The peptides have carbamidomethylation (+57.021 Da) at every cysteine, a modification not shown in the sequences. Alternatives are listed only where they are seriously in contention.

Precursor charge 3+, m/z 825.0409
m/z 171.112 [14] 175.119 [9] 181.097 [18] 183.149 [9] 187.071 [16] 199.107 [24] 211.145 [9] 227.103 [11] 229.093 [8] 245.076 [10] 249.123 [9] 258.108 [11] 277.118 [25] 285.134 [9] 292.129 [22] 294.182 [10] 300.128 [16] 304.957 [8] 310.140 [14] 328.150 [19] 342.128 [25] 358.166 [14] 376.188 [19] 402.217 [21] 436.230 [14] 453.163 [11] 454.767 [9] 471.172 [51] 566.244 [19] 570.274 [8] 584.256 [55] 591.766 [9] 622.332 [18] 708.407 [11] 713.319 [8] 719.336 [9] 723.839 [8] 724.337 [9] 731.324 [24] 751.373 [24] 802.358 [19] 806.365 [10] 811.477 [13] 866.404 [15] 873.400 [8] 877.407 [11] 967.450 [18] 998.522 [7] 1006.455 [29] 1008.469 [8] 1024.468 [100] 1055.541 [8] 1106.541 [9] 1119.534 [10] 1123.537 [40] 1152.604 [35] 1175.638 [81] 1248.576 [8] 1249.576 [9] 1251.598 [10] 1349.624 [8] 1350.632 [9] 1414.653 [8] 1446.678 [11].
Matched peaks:
- 175.12: y1
- 436.23: y3
- 622.33: y5
- 751.37: y6
- 376.19: y6++
- 866.40: y7
- 967.45: y8
- 1024.47: y9
- 1123.54: y10
- 1251.60: y11
- 1414.65: y12
- 227.10: b2
- 342.13: b3
- 471.17: b4
- 584.26: b5
- 731.32: b6
- 802.36: b7
- 873.40: b8
- 1006.46: y9-H2O
- 453.16: b4-H2O
- 566.24: b5-H2O
- 713.32: b6-H2O
- 199.11: a2
- 187.07: internal-AD
- 245.08: internal-DE
- 258.11: internal-AGE
- 292.13: internal-YQ
Peptide call: [+26.0157]-EADELFAAGEYQVGTDESVFNR
Certainty: probable, 90%
Calculated monoisotopic mass: 2472.1081 Da | Explained intensity: 55% | Bonds covered: 17 of 21 | Source protein: Annexin (DPMN_098065, A0A9D4R6A9) | Organism: Dreissena polymorpha | Order not fixed by the main ion series: E1-A2, G9-E10, S18-V19, F20-N21

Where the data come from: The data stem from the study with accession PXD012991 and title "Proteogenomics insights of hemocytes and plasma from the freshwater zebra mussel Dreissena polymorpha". Species of origin: Dreissena polymorpha. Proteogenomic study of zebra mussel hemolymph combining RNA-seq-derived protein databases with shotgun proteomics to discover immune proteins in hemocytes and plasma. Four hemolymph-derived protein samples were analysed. The digestion used trypsin. Spectra from Q Exactive.